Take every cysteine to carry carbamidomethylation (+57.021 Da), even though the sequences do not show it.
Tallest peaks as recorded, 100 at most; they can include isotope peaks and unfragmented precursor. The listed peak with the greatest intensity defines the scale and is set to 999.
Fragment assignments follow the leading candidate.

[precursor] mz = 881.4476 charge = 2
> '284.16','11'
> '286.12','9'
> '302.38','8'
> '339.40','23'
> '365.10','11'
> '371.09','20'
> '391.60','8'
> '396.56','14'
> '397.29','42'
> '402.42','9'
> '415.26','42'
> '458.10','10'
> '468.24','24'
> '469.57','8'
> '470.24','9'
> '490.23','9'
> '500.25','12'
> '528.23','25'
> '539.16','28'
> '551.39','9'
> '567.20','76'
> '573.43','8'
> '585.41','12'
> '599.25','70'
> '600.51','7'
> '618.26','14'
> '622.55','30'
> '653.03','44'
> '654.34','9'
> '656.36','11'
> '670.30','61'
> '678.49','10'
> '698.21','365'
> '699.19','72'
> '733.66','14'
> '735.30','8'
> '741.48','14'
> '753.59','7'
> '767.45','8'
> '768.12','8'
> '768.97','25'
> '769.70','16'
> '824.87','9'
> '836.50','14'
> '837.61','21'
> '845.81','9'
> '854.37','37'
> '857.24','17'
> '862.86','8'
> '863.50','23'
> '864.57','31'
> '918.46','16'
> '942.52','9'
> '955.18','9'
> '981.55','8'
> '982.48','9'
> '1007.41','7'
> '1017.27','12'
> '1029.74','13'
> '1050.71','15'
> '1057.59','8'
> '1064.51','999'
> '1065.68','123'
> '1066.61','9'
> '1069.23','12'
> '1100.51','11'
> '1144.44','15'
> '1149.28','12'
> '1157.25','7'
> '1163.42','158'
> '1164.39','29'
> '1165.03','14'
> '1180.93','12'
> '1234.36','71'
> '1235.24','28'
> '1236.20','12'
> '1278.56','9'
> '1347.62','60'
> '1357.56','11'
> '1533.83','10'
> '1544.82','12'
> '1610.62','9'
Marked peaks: 1064.51 is y10; 1163.42 is y11; 1347.62 is y13; 415.26 is b3; 528.23 is b4; 599.25 is b5; 698.21 is b6; 397.29 is b3-H2O; 670.30 is a6; 699.19 is b6 13C; 1065.68 is y10 13C; 1164.39 is y11 13C
Rank 1: MPWLAVPFSDSEALAK
Conf.: confident, 99%
Molecular formula: C82H124N18O23S
Calculated mass: 1760.8807 Da
Precursor mass error: -0.1 ppm
Share of listed intensity explained: 66%
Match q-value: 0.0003
Neutral mass: 1760.881 Da
Order not fixed by the main ion series: M1-W3, P7-K16

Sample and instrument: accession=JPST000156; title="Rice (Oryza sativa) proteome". Sample origin: Oryza sativa. Sample conditions: material: undifferentiated cultured cells; extract: tryptic digest. The peptides result from digestion with trypsin. Instrument for these spectra: LTQ Orbitrap. Fragment tolerance: 0.5 m/z.